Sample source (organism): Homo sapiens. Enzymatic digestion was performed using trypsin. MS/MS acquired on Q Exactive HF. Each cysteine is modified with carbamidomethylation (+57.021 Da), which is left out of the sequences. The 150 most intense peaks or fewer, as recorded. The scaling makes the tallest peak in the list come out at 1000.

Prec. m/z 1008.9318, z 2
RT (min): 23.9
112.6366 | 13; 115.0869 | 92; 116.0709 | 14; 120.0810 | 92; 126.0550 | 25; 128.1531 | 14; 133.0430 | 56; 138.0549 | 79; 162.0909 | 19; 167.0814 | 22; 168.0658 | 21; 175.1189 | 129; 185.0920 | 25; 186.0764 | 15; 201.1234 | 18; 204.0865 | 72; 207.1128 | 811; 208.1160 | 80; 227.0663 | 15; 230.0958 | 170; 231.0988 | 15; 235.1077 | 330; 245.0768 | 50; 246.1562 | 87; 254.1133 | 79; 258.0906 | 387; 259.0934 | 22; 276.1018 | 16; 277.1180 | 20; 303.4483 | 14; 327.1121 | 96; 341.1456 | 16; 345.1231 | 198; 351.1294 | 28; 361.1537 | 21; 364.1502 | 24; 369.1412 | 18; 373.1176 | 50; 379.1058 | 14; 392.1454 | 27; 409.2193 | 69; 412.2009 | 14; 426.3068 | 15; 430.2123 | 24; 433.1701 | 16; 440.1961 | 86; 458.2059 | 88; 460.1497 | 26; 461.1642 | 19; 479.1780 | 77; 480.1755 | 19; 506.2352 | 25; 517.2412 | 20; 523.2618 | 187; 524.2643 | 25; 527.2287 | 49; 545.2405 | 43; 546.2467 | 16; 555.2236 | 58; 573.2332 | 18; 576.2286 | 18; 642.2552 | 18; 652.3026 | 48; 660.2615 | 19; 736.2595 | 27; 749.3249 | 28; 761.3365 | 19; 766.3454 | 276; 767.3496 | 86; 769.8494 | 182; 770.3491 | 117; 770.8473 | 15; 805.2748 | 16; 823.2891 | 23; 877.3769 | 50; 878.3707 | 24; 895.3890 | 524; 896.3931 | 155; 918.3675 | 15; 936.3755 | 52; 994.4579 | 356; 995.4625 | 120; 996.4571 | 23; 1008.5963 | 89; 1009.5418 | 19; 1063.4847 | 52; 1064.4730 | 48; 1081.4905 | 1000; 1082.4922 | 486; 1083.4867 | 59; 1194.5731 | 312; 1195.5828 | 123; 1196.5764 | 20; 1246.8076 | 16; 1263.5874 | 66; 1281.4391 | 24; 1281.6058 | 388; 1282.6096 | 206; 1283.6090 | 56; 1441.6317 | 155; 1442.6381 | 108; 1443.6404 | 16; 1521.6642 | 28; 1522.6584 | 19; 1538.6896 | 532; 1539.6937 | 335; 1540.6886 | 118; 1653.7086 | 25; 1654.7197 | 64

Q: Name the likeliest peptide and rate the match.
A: SFEDPCSLSVENENYAR (confident)

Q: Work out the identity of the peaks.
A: 120.08 [imm. F]; 133.04 [imm. C(cam)]; 175.12 [y1]; 201.12 [internal SL]; 207.11 [a2]; 208.12 [a2 iso1]; 227.07 [internal ED-H2O]; 230.10 [internal PC-CO]; 231.10 [internal PC-CO iso1]; 235.11 [b2]; 245.08 [internal ED]; 246.16 [y2]; 258.09 [internal PC]; 259.09 [internal PC iso1]; 277.12 [internal FE]; 327.11 [internal PCS-H2O]; 345.12 [internal PCS]; 361.15 [internal CSL]; 364.15 [b3]; 373.12 [internal DPC]; 392.15 [internal FED]; 409.22 [y3]; 458.21 [internal PCSL]; 460.15 [internal DPCS]; 461.16 [b4-H2O]; 479.18 [b4]; 506.24 [y4-NH3]; 523.26 [y4]; 524.26 [y4 iso1]; 545.24 [internal PCSLS]; 546.25 [internal PCSLS iso1]; 576.23 [b5]; 652.30 [y5]; 736.26 [b6]; 749.32 [y6-NH3]; 761.34 [y13-NH3²⁺]; 766.35 [y6]; 767.35 [y6 iso1]; 769.85 [y13²⁺]; 770.35 [y13²⁺ iso1]; 770.85 [y13²⁺ iso2]; 805.27 [b7-H2O]; 823.29 [b7]; 877.38 [y7-H2O]; 895.39 [y7]; 896.39 [y7 iso1]; 918.37 [b8-H2O]; 936.38 [b8]; 994.46 [y8]; 995.46 [y8 iso1]; 996.46 [y8 iso2]; 1063.48 [y9-H2O]; 1064.47 [y9-NH3]; 1081.49 [y9]; 1082.49 [y9 iso1]; 1083.49 [y9 iso2]; 1194.57 [y10]; 1195.58 [y10 iso1]; 1196.58 [y10 iso2]; 1263.59 [y11-H2O]; 1281.61 [y11]; 1282.61 [y11 iso1]; 1283.61 [y11 iso2]; 1441.63 [y12]; 1442.64 [y12 iso1]; 1443.64 [y12 iso2]; 1521.66 [y13-NH3]; 1522.66 [y13-NH3 iso1]; 1538.69 [y13]; 1539.69 [y13 iso1]; 1540.69 [y13 iso2]; 1653.71 [y14]

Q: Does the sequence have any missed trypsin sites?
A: The peptide contains none.

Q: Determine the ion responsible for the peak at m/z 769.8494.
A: m/z 769.8494 is identified as y13²⁺, representing the last 13 residues (PCSLSVENENYAR), charge 2+.

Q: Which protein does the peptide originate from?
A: Mucin-5B (MUC5B, Q9HC84), residues 603 to 619.

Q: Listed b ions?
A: b2, b3, b4, b5, b6, b7 and b8.